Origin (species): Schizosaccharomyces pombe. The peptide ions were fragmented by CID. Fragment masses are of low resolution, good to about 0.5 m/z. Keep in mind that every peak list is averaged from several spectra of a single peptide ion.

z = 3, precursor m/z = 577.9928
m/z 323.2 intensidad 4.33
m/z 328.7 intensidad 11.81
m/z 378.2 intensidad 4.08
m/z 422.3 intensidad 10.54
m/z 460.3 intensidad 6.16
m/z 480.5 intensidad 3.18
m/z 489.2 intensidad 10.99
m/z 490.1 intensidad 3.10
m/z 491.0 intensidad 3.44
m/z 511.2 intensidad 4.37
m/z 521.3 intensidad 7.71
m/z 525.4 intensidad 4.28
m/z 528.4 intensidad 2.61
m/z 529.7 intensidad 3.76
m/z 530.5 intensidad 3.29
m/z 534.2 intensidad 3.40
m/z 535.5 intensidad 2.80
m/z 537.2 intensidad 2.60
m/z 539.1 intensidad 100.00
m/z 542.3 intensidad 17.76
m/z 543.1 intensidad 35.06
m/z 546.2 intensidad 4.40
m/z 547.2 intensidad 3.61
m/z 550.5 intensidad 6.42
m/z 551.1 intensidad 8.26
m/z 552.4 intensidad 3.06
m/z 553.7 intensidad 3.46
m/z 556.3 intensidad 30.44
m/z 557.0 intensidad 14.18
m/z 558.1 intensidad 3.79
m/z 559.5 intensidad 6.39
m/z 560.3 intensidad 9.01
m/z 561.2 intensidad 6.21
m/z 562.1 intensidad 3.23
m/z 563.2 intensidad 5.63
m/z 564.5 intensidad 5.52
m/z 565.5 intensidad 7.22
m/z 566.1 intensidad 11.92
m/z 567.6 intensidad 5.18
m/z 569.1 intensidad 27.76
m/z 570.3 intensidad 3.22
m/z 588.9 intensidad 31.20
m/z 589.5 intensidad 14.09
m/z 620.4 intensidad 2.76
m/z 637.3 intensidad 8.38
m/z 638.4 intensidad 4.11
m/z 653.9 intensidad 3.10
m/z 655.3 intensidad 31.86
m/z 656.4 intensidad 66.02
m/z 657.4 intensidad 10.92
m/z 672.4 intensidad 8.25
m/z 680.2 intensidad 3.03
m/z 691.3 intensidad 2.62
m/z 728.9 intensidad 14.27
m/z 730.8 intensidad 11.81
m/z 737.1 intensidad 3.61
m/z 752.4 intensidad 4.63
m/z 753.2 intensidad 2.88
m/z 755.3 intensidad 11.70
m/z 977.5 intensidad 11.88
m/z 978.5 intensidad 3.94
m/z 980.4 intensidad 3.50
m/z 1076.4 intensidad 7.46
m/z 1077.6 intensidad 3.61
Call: IASQGVVPPQVPVPSEK
Assignment confidence: 99%
Formula: C78H130N20O24; Monoisotopic mass: 1730.9567 Da; Explained intensity: 57%; Protein's organism: Schizosaccharomyces pombe
Fragment ions:
m/z 323.2 intensidad 4.33 <?>
m/z 328.7 intensidad 11.81 <y6 2+>
m/z 378.2 intensidad 4.08 <?>
m/z 422.3 intensidad 10.54 <?>
m/z 460.3 intensidad 6.16 <y4>
m/z 480.5 intensidad 3.18 <?>
m/z 489.2 intensidad 10.99 <b10 2+>
m/z 490.1 intensidad 3.10 <?>
m/z 491.0 intensidad 3.44 <?>
m/z 511.2 intensidad 4.37 <?>
m/z 521.3 intensidad 7.71 <?>
m/z 525.4 intensidad 4.28 <?>
m/z 528.4 intensidad 2.61 <?>
m/z 529.7 intensidad 3.76 <?>
m/z 530.5 intensidad 3.29 <?>
m/z 534.2 intensidad 3.40 <?>
m/z 535.5 intensidad 2.80 <?>
m/z 537.2 intensidad 2.60 <?>
m/z 539.1 intensidad 100.00 <b11 2+ or y10 2+>
m/z 542.3 intensidad 17.76 <y5-NH3>
m/z 543.1 intensidad 35.06 <?>
m/z 546.2 intensidad 4.40 <?>
m/z 547.2 intensidad 3.61 <?>
m/z 550.5 intensidad 6.42 <?>
m/z 551.1 intensidad 8.26 <?>
m/z 552.4 intensidad 3.06 <?>
m/z 553.7 intensidad 3.46 <?>
m/z 556.3 intensidad 30.44 <b6>
m/z 557.0 intensidad 14.18 <?>
m/z 558.1 intensidad 3.79 <?>
m/z 559.5 intensidad 6.39 <?>
m/z 560.3 intensidad 9.01 <?>
m/z 561.2 intensidad 6.21 <?>
m/z 562.1 intensidad 3.23 <?>
m/z 563.2 intensidad 5.63 <?>
m/z 564.5 intensidad 5.52 <?>
m/z 565.5 intensidad 7.22 <?>
m/z 566.1 intensidad 11.92 <?>
m/z 567.6 intensidad 5.18 <?>
m/z 569.1 intensidad 27.76 <?>
m/z 570.3 intensidad 3.22 <?>
m/z 588.9 intensidad 31.20 <y11 2+>
m/z 589.5 intensidad 14.09 <?>
m/z 620.4 intensidad 2.76 <?>
m/z 637.3 intensidad 8.38 <b7-H2O or b13 2+>
m/z 638.4 intensidad 4.11 <?>
m/z 653.9 intensidad 3.10 <?>
m/z 655.3 intensidad 31.86 <b7>
m/z 656.4 intensidad 66.02 <y6>
m/z 657.4 intensidad 10.92 <y6 iso1>
m/z 672.4 intensidad 8.25 <?>
m/z 680.2 intensidad 3.03 <?>
m/z 691.3 intensidad 2.62 <?>
m/z 728.9 intensidad 14.27 <b15 2+>
m/z 730.8 intensidad 11.81 <y14 2+>
m/z 737.1 intensidad 3.61 <?>
m/z 752.4 intensidad 4.63 <b8>
m/z 753.2 intensidad 2.88 <?>
m/z 755.3 intensidad 11.70 <y7>
m/z 977.5 intensidad 11.88 <b10>
m/z 978.5 intensidad 3.94 <b10 iso1>
m/z 980.4 intensidad 3.50 <y9>
m/z 1076.4 intensidad 7.46 <?>
m/z 1077.6 intensidad 3.61 <?>